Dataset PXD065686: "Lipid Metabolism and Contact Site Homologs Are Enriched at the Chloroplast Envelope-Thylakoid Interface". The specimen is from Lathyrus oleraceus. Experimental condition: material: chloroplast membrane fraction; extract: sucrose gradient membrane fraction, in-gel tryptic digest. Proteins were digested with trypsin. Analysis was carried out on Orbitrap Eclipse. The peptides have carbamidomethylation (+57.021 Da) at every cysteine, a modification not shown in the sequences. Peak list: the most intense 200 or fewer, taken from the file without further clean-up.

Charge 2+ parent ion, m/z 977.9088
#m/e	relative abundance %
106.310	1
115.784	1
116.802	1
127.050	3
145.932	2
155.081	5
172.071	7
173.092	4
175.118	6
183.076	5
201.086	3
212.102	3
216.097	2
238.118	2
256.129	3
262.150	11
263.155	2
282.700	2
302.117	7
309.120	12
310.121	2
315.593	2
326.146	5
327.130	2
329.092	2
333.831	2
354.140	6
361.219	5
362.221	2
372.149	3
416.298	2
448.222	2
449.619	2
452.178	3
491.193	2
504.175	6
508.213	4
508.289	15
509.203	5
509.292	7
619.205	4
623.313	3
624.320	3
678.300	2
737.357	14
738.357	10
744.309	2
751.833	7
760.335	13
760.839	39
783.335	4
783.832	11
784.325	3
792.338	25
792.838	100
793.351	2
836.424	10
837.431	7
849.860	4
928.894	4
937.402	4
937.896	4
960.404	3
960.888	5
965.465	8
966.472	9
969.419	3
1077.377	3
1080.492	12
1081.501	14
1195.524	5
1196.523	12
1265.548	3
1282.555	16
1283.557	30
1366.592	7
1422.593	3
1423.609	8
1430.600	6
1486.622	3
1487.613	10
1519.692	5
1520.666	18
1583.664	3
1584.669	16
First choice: EAGNPGM[+15.9949]SDDEVNDFVSR
Match probability: 99%
PTMs: oxidation on M7
Precursor error: +1.0 ppm
Intensity explained: 41%
Backbone bonds with an ion: 14 of 17
Species: Pisum sativum
Measured neutral mass: 1953.803 Da
Order not fixed by the main ion series: E1-A2, G3-N4, G6-M7
What each peak is: {"175.118": "y1", "262.150": "y2", "361.219": "y3", "508.289": "y4", "623.313": "y5", "737.357": "y6", "836.424": "y7", "965.465": "y8", "1080.492": "y9", "1195.524": "y10", "1282.555": "y11", "1486.622": "y13", "1583.664": "y14", "792.338": "y14²⁺", "201.086": "b2", "372.149": "b4", "760.335": "y14-CH4SO²⁺", "783.335": "y14-H2O²⁺", "183.076": "b2-H2O", "354.140": "b4-H2O", "452.178": "b5-NH3", "508.213": "b6-H2O", "509.203": "b6-NH3", "173.092": "a2", "302.117": "int(PGM[+15.9949])", "326.146": "int(GNPG)", "504.175": "int(PGM[+15.9949]SD)", "619.205": "int(PGM[+15.9949]SDD)", "263.155": "y2 isotope", "362.221": "y3 isotope", "509.292": "y4 isotope", "738.357": "y6 isotope", "837.431": "y7 isotope", "966.472": "y8 isotope", "1081.501": "y9 isotope"}